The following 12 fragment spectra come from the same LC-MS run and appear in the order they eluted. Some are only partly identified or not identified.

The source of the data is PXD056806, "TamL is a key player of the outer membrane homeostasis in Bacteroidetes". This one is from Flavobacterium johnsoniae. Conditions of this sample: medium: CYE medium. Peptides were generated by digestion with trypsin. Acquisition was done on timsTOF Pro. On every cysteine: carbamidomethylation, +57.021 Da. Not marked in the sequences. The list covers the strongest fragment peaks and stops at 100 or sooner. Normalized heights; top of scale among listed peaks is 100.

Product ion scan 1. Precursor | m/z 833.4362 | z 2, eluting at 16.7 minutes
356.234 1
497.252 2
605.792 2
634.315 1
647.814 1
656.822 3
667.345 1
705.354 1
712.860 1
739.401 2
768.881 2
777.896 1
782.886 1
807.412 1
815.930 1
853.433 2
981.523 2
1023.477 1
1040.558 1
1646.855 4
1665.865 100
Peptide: IQINTDKNIEGHQR [0.90]
Modified residues: none | Calculated mass: 1664.8594 Da | Intensity explained: 8% | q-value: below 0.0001 | Neutral mass: 1664.858 Da
Marked peaks: 497.252 y4, 853.433 y7, 981.523 y8, 712.860 y12^2, 1040.558 b9, 647.814 y11-NH3^2, 667.345 b6-H2O

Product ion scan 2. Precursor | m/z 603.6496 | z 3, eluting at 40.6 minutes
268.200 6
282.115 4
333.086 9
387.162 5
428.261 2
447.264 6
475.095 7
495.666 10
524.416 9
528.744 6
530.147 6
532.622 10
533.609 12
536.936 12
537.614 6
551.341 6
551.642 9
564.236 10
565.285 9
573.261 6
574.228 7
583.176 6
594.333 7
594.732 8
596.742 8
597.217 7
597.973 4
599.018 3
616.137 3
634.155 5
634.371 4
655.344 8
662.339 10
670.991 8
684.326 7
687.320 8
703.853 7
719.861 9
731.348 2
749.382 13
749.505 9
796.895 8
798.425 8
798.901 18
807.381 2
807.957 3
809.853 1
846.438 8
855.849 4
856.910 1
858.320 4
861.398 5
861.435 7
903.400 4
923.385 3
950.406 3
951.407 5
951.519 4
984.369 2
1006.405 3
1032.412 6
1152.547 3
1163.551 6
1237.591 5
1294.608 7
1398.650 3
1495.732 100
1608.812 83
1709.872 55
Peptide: VTLGDDEKETKFELGK [0.90]
Modified residues: none | Calculated mass: 1807.9204 Da | Intensity explained: 42% | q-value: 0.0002 | Neutral mass: 1807.927 Da
Marked peaks: 951.519 y8, 662.339 y11^2, 719.861 y12^2, 1495.732 y13, 1608.812 y14, 1709.872 y15, 846.438 y15-H2O^2, 597.973 prec-NH3^3

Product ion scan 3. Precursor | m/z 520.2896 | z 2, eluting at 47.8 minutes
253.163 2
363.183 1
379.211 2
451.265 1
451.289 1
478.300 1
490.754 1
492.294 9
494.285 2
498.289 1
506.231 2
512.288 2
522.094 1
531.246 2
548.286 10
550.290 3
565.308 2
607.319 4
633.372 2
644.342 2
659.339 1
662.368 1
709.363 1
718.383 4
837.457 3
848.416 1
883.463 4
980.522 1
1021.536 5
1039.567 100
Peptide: RLYDLGFR [0.99]
Modified residues: none | Calculated mass: 1038.5611 Da | Intensity explained: 81% | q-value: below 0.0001 | Neutral mass: 1038.565 Da
Marked peaks: 379.211 y3, 492.294 y4, 607.319 y5, 883.463 y7, 548.286 b4, 718.383 b6, 253.163 b2-NH3, 531.246 b4-NH3, 644.342 b5-NH3, 848.416 b7-NH3, 1039.567 prec

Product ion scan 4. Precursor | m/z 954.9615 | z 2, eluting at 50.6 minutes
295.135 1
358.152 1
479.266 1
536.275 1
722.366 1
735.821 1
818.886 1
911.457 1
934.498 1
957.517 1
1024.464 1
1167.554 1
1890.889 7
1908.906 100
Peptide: SKNGLQDSEVEWNFQK [0.60]
Neutral mass: 1907.908 Da
Marked peaks: 536.275 y4, 722.366 y5, 911.457 y15^2, 735.821 b13-NH3^2, 1908.906 prec

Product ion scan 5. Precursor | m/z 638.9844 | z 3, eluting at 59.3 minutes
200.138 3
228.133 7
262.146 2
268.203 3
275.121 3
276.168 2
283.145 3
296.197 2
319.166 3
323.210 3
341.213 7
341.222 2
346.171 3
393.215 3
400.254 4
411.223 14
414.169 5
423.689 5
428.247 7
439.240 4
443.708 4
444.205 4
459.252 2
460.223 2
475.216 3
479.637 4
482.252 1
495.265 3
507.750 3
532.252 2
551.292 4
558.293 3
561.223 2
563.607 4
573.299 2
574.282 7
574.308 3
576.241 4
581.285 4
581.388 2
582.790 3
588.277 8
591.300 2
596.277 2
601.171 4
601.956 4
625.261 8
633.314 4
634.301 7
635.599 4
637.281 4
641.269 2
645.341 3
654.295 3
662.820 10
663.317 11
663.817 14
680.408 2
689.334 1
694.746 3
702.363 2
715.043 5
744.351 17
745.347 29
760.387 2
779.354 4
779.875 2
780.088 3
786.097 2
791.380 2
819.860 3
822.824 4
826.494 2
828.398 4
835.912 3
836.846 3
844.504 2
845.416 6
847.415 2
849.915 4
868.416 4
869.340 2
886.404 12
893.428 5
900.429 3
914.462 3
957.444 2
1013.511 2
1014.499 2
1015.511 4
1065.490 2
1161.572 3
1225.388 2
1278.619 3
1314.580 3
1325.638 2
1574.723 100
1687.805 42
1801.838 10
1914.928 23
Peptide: LNISYYFKPNSGPGDSR [0.99]
Modified residues: none | Calculated mass: 1913.9272 Da | Intensity explained: 58% | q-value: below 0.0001 | Neutral mass: 1913.931 Da
Marked peaks: 588.277 y6, 886.404 y9, 443.708 y9^2, 1014.499 y10, 507.750 y10^2, 1161.572 y11, 581.285 y11^2, 662.820 y12^2, 744.351 y13^2, 1574.723 y14, 1687.805 y15, 1801.838 y16, 228.133 b2, 341.222 b3, 428.247 b4, 654.295 y12-NH3^2, 779.354 y14-NH3^2, 323.210 b3-H2O, 411.223 b4-NH3, 573.299 b5-H2O, 574.282 b5-NH3, 200.138 a2, 400.254 a4, 633.314 prec-NH3^3, 1914.928 prec, 414.169 int. SYY, 444.205 y9^2 isotope, 663.317 y12^2 isotope, 663.817 y12^2 2nd isotope

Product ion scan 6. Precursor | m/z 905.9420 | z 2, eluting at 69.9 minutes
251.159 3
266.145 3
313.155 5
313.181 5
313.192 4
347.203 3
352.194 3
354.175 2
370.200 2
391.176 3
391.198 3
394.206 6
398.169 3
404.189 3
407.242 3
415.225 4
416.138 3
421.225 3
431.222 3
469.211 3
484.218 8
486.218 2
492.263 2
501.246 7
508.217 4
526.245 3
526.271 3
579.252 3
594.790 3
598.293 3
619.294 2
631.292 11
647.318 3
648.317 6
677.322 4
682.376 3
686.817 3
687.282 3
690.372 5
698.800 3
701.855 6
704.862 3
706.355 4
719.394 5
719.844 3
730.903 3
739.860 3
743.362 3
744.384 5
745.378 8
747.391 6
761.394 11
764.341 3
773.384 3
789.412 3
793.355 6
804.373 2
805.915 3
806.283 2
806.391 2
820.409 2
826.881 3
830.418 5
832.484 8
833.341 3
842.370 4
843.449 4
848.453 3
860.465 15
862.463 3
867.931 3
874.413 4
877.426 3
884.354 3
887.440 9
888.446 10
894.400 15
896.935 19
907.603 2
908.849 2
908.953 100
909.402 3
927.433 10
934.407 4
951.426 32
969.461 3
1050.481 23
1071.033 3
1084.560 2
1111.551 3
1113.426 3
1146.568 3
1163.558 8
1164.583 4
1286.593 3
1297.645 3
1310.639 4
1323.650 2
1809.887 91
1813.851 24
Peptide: QALGMFLVGTDQM[Oxidation]QAGK [0.99]
Modified residues: oxidation on M13 | Calculated mass: 1809.8753 Da | Intensity explained: 29% | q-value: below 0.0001 | Neutral mass: 1809.869 Da
Marked peaks: 793.355 y7, 894.400 y8, 951.426 y9, 1050.481 y10, 1163.558 y11, 1310.639 y12, 806.391 y15^2, 313.192 b3, 501.246 b5, 648.317 b6, 761.394 b7, 860.465 b8, 934.407 y9-NH3, 1146.568 y11-NH3, 647.318 y12-NH3^2, 352.194 b4-H2O, 484.218 b5-NH3, 631.292 b6-NH3, 744.384 b7-NH3, 843.449 b8-NH3, 896.935 prec-H2O^2

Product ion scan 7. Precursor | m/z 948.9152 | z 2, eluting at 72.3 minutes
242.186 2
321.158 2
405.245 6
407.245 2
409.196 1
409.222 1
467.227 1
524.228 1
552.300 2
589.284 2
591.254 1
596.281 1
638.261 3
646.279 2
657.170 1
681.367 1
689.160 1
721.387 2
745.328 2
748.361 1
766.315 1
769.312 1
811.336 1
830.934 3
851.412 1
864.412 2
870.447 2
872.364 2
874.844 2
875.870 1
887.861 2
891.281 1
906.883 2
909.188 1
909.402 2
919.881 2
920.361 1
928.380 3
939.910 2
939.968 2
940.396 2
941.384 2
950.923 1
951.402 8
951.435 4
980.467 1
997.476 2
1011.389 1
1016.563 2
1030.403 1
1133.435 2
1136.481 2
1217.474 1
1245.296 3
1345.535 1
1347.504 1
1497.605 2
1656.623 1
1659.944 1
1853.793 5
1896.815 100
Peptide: LKYFEGMQMMNDMMK [0.90]
Modified residues: none | Calculated mass: 1895.8112 Da | Intensity explained: 13% | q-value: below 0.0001 | Neutral mass: 1895.816 Da
Marked peaks: 409.196 y3, 524.228 y4, 638.261 y5, 769.312 y6, 1345.535 y11, 242.186 b2, 405.245 b3, 681.367 b5, 997.476 b8, 875.870 b14^2, 1011.389 y8-NH3, 851.412 b7-H2O, 980.467 b8-NH3, 939.910 prec-H2O^2, 940.396 prec-NH3^2

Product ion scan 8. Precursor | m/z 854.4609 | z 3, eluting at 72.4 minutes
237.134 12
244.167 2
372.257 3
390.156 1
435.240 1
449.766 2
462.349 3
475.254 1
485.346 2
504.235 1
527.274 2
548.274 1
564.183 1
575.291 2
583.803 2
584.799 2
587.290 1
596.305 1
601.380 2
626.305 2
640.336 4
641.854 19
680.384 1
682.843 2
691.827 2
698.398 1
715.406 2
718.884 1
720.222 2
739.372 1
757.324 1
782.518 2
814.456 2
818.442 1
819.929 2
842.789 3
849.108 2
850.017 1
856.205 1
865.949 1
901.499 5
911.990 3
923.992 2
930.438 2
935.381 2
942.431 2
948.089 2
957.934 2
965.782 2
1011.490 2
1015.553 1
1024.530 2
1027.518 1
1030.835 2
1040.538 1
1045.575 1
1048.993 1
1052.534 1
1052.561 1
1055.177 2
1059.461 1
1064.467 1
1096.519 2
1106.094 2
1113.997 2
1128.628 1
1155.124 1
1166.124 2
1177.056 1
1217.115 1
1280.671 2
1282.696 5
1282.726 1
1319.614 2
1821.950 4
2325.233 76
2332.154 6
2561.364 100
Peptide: VHPEYILAENLPGINSVDDIKPK [0.99]
Modified residues: none | Calculated mass: 2560.3537 Da | Intensity explained: 73% | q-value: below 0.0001 | Neutral mass: 2560.361 Da
Marked peaks: 244.167 y2, 372.257 y3, 485.346 y4, 715.406 y6, 814.456 y7, 901.499 y8, 1015.553 y9, 1128.628 y10, 1282.696 y12, 641.854 y12^2, 698.398 y13^2, 819.929 y15^2, 911.990 y17^2, 2325.233 y21, 237.134 b2, 626.305 b5, 739.372 b6, 1052.534 b9, 583.803 b10^2, 640.336 b11^2, 923.992 b17^2, 1106.094 y20-NH3^2, 575.291 b10-NH3^2, 865.949 b16-NH3^2, 2561.364 prec

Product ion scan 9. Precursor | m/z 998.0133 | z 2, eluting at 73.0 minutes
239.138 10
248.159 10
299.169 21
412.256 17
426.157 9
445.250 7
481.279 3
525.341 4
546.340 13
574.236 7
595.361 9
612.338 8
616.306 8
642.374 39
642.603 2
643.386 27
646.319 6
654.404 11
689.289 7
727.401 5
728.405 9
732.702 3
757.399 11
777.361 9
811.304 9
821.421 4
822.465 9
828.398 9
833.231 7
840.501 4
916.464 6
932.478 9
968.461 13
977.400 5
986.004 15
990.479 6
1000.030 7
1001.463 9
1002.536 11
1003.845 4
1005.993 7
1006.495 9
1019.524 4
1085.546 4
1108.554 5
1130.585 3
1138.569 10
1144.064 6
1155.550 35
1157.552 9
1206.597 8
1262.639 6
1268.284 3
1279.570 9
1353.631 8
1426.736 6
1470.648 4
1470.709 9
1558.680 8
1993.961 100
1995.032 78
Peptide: INAILSDLPDDADPPSLTK [0.90]
Modified residues: none | Calculated mass: 1994.0208 Da | Intensity explained: 36% | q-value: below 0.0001 | Neutral mass: 1994.012 Da
Marked peaks: 248.159 y2, 642.374 y6, 757.399 y7, 1155.550 y11, 1470.709 y14, 299.169 b3, 412.256 b4, 525.341 b5, 727.401 b7, 1353.631 b13, 932.478 y18-H2O^2, 822.465 b8-H2O, 1995.032 prec

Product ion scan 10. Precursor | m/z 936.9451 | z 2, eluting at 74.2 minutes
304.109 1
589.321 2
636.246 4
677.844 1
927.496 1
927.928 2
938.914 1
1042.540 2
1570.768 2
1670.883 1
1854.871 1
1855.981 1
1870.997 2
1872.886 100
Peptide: ACAFADPFKFEVLDDK [0.60]
Neutral mass: 1871.876 Da
Marked peaks: 589.321 y5, 1570.768 y13, 636.246 b6, 927.928 prec-H2O^2, 1872.886 prec

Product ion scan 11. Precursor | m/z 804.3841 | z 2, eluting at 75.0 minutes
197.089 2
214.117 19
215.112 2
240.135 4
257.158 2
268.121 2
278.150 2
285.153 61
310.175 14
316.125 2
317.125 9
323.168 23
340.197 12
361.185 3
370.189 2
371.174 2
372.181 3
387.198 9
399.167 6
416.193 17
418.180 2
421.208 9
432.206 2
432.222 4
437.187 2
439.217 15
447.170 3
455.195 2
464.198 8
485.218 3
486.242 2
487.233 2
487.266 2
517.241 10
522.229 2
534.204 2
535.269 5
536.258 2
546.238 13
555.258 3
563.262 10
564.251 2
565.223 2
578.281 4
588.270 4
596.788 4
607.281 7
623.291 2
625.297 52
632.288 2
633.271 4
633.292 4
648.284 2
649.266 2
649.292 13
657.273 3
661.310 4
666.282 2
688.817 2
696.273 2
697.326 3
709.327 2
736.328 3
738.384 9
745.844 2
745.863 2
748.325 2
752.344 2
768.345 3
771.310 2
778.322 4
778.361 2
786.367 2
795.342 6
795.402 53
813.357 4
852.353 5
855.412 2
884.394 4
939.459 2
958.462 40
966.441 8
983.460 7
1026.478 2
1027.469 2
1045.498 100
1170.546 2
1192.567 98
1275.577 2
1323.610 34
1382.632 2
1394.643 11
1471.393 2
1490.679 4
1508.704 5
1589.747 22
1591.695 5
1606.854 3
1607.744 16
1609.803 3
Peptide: VNAMFSYGIWEYK [0.99]
Modified residues: none | Calculated mass: 1606.7490 Da | Intensity explained: 74% | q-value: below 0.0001 | Neutral mass: 1606.754 Da
Marked peaks: 310.175 y2, 439.217 y3, 625.297 y4, 738.384 y5, 795.402 y6, 958.462 y7, 1045.498 y8, 1192.567 y9, 596.788 y9^2, 1323.610 y10, 1394.643 y11, 1508.704 y12, 214.117 b2, 285.153 b3, 416.193 b4, 563.262 b5, 813.357 b7, 983.460 b9, 421.208 y3-H2O, 607.281 y4-H2O, 588.270 y9-NH3^2, 688.817 y11-H2O^2, 1490.679 y12-H2O, 745.844 y12-H2O^2, 197.089 b2-NH3, 399.167 b4-NH3, 546.238 b5-NH3, 632.288 b6-H2O, 633.271 b6-NH3, 795.342 b7-H2O, 966.441 b9-NH3, 257.158 a3, 535.269 a5, 1607.744 prec, 317.125 int. NAM, 437.187 int. AMFS, 455.195 int. FSYG, 464.198 int. NAMF

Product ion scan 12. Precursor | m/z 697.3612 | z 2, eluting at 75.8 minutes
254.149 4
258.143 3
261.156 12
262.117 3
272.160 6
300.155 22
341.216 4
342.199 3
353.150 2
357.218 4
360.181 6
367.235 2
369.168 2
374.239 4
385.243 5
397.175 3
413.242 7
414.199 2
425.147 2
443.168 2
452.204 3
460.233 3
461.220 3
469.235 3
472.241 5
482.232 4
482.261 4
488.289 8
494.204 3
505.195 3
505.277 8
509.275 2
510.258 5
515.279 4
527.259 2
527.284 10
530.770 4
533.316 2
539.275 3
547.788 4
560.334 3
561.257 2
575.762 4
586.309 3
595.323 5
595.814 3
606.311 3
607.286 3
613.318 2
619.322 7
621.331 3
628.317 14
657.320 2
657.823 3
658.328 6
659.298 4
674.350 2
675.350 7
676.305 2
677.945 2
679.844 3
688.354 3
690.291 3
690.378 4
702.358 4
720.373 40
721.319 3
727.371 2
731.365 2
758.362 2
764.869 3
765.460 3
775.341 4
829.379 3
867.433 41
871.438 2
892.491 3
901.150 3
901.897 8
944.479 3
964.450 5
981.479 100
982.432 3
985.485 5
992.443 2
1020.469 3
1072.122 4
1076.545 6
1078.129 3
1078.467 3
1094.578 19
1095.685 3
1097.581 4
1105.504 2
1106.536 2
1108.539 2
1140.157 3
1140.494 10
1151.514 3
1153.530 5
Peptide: ADILNFTNMLNK [0.99]
Modified residues: none | Calculated mass: 1392.7071 Da | Intensity explained: 61% | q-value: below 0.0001 | Neutral mass: 1392.708 Da
Marked peaks: 261.156 y2, 374.239 y3, 505.277 y4, 619.322 y5, 720.373 y6, 867.433 y7, 981.479 y8, 1094.578 y9, 547.788 y9^2, 300.155 b3, 413.242 b4, 527.284 b5, 674.350 b6, 1020.469 b9, 357.218 y3-NH3, 702.358 y6-H2O, 964.450 y8-NH3, 482.232 y8-H2O^2, 1076.545 y9-H2O, 539.275 y9-NH3^2, 595.323 y10-H2O^2, 595.814 y10-NH3^2, 509.275 b5-H2O, 510.258 b5-NH3, 657.320 b6-NH3, 758.362 b7-NH3, 871.438 b8-H2O, 272.160 a3, 385.243 a4, 688.354 prec-H2O^2, 262.117 int. NF, 341.216 int. ILN, 342.199 int. DIL, 488.289 int. ILNF, 494.204 int. FTNM